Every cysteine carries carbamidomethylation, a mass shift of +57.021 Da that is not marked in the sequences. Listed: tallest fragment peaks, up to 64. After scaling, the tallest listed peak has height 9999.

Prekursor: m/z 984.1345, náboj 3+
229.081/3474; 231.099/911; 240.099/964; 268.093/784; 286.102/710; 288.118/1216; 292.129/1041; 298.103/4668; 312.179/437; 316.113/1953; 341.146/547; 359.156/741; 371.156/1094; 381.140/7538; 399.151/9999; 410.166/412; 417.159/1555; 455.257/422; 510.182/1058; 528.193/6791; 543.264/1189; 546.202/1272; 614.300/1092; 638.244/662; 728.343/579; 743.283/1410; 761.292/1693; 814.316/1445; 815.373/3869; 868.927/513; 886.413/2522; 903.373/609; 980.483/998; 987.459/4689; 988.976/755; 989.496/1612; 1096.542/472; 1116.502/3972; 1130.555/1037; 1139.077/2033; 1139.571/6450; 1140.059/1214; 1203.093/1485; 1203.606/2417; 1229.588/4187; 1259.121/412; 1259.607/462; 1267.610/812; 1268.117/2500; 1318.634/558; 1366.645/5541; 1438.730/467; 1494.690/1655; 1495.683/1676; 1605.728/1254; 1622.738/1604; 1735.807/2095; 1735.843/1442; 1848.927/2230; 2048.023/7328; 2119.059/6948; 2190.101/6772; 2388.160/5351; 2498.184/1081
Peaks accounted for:
- 399.151: b_4-H2O
- 2048.023: y_19
- 2119.059: y_20
- 528.193: b_5-H2O
- 2190.101: y_21
- 1366.645: y_13
- 2388.160: y_23-NH3
- 987.459: y_10
- 298.103: b_3-H2O
- 1229.588: y_12
- 1116.502: y_11
- 815.373: y_8
- 229.081: b_2
- 886.413: y_9
- 1848.927: y_17
- 1139.077: y_22²⁺
- 316.113: b_3
- 761.292: b_7
- 1495.683: y_14 isotope
- 1494.690: y_14
- 417.159: b_4
- 1203.093: y_23²⁺
- 814.316: b_8-H2O
- 1735.843: y_16
- 743.283: b_7-H2O
- 546.202: b_5
- 1605.728: y_15-NH3
- 288.118: a_3
- 543.264: y_5
- 614.300: y_6
- 1130.555: y_22-NH3²⁺
- 980.483: y_18-NH3²⁺
- 231.099: TE internal
- 1267.610: y_24²⁺
- 359.156: TEQ internal
- 903.373: b_9
- 728.343: y_7
- 341.146: TEQ-H2O internal
- 312.179: y_2
Possible sequences:
1. [Acetyl]-ADSTEQSAAAQLLQQHLETASNAGSSHR (99%)
Theoretical neutral mass: 2949.3813 Da | Share of listed intensity explained: 74% | Bond coverage: 21 of 27 | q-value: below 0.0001 | Protein: K Homology domain-containing protein (SMACR_06322, A0A8S9A2Y0) | Location: 2-29 | Taxon: Sordaria macrospora | Measured neutral mass: 2949.382 Da | Order taken from the database: A1-D2, A10-Q11, L13-Q14, G24-S26, H27-R28

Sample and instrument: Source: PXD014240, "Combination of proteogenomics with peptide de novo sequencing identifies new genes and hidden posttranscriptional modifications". Material from Sordaria macrospora was analysed. The sample: strain: R19027 (wild type); genotype: wild type; genome: PRJNA391581; material: mycelium; time: 7 days; medium: BMM liquid medium; method: trypsin digestion, pH 8. Proteolytic enzyme: trypsin.